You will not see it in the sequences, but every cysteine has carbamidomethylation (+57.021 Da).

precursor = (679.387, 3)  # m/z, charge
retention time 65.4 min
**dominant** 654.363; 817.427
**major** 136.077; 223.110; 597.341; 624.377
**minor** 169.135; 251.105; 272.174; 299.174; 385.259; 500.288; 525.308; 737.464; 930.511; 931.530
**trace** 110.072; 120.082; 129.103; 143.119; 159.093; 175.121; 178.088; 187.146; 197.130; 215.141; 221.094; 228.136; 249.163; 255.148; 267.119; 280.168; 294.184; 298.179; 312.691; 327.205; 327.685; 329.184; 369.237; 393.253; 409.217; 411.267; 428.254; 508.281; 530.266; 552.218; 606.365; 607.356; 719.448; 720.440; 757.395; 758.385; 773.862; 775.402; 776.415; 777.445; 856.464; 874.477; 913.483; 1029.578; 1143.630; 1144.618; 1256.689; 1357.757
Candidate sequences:
#1 LRSNPVILNVLYGPDLPR, 90%
Modifications: none
Formula: C93H154N26O25
Explained intensity: 57%
Bonds covered: 10 of 17
Species: Homo sapiens
Precursor neutral mass: 2035.139 Da
Order not fixed by the main ion series: L1-L8
Ions assigned: {"136.077": "immonium Y", "169.135": "internal PV-CO", "175.121": "y1", "197.130": "internal PV", "221.094": "internal YG", "228.136": "internal LN", "255.148": "y2-NH3", "272.174": "y2", "299.174": "y5^2+", "327.205": "internal LNV", "327.685": "y6^2+", "385.259": "y3", "409.217": "y7^2+", "500.288": "y4", "597.341": "y5", "654.363": "y6", "817.427": "y7", "913.483": "y8-NH3", "930.511": "y8", "931.530": "b17^2+", "1029.578": "y9", "1143.630": "y10"}

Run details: Source organism: Homo sapiens. The method of fragmentation was HCD.